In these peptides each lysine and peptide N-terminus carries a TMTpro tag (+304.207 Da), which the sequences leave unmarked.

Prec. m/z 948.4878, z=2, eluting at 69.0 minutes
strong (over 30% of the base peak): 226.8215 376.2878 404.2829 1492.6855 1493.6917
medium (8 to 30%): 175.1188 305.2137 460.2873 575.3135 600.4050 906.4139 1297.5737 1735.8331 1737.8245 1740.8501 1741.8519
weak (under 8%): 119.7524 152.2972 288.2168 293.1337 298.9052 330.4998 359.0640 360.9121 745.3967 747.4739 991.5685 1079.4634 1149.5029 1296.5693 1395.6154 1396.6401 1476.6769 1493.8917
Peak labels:
404.2829 b1
376.2878 a1
1492.6855 y14
460.2873 y4
906.4139 y8
305.2137 tag ion
575.3135 y5
1297.5737 y12 isotope
175.1188 y1
600.4050 b3
1296.5693 y12
1149.5029 y11
747.4739 b4
Potential peptides:
1. VPVFAGDSEDDITAR - 0.99
Modifications: only the fixed ones
Intensity explained: 50%
Bond coverage: 7 of 14
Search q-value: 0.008

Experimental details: The protease here was trypsin. Recorded on Orbitrap Fusion Lumos.